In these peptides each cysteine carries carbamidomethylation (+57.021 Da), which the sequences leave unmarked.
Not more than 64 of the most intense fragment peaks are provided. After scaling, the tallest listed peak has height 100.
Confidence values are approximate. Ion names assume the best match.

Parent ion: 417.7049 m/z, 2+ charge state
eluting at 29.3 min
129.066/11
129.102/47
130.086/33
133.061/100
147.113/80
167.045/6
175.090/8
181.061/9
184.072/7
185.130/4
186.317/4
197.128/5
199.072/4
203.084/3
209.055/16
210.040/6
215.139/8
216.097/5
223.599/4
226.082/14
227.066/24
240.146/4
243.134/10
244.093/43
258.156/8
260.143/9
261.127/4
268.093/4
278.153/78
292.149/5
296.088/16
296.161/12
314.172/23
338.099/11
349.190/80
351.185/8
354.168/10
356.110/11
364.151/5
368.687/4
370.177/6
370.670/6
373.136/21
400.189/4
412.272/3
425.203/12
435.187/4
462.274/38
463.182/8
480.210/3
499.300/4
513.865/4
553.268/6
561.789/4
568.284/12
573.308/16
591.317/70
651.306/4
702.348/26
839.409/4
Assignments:
349.190 → y3
147.113 → y1
278.153 → y2
591.317 → y5
129.102 → y1-H2O
244.093 → b2
462.274 → y4
130.086 → y1-NH3
702.348 → y6-NH3
227.066 → b2-NH3
314.172 → int. EIA
373.136 → b3
573.308 → y5-H2O
226.082 → b2-H2O
296.161 → y5²⁺
356.110 → b3-NH3
243.134 → int. EI
260.143 → y2-H2O
175.090 → int. AM-CO
215.139 → int. EI-CO
351.185 → y6-H2O²⁺
216.097 → a2
185.130 → int. IA
261.127 → y2-NH3
203.084 → int. AM
Ranked matches:
1) DQEIAMK (very strong, 99%)
PTMs: none
Formula: C34H59N9O13S
Calculated monoisotopic mass: 833.3953 Da
Error: -0.1 ppm
Bond coverage: 5 of 6
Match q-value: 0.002
Measured neutral mass: 833.395 Da
Residues whose order the peaks leave open: D1-Q2

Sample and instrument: Peptides were generated by digestion with trypsin. Precursors were fragmented using HCD; instrument: Orbitrap Exploris 480.